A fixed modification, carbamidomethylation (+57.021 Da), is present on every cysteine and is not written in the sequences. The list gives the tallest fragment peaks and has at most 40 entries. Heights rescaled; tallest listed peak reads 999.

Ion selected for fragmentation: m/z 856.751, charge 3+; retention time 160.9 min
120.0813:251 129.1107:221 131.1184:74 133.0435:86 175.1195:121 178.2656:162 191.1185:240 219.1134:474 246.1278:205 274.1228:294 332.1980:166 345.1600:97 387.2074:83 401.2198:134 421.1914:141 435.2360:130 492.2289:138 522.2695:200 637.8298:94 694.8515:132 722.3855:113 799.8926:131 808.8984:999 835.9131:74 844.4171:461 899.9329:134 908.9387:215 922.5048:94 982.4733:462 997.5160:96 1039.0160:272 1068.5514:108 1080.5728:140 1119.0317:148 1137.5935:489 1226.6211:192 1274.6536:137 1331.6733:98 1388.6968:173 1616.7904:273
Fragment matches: y1 at 175.1195, y3 at 435.2360, y4 at 522.2695, y6 at 722.3855, y8 at 922.5048, y10 at 1080.5728, y11 at 1137.5935, y12 at 1274.6536, y12(2+) at 637.8298, y13 at 1331.6733, y14 at 1388.6968, y14(2+) at 694.8515, y16 at 1616.7904, y16(2+) at 808.8984, y17(2+) at 844.4171, y18(2+) at 908.9387, y19(2+) at 982.4733, y20(2+) at 1039.0160, y21(2+) at 1119.0317, b2 at 219.1134, b3 at 332.1980, b4 at 492.2289, y16-H2O(2+) at 799.8926, y18-H2O(2+) at 899.9329, a2 at 191.1185, internal-LC-CO at 246.1278, internal-LC at 274.1228, internal-ALC at 345.1600, internal-LCL at 387.2074, internal-CLF at 421.1914, immonium F at 120.0813, immonium C(cam) at 133.0435
Call: FALCLFEAPMGGHGGTSLTVSPYR (very strong)
PTMs: only the fixed ones | Chemical formula: C115H174N30O33S2 | Explained intensity: 87% | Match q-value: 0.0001 | Protein: Probable branched-chain-amino-acid aminotransferase (ilvE1, Q2KAZ1) | Species: Rhizobium etli | Measured neutral mass: 2567.231 Da | Order not fixed by the main ion series: F1-A2, P9-M10, G15-T16, S17-L18, T19-V20, P22-Y23

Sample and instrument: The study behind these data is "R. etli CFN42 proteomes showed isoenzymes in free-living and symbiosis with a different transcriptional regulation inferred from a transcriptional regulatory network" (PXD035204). Species sampled: Rhizobium etli CFN 42. Sample details: strain: CFN42; material: free-living cells; setting: free-living culture; time: 6 h growth; medium: minimal medium with ammonium chloride and succinate. Proteolysis was carried out with trypsin. How were the spectra acquired? On LTQ, using HCD.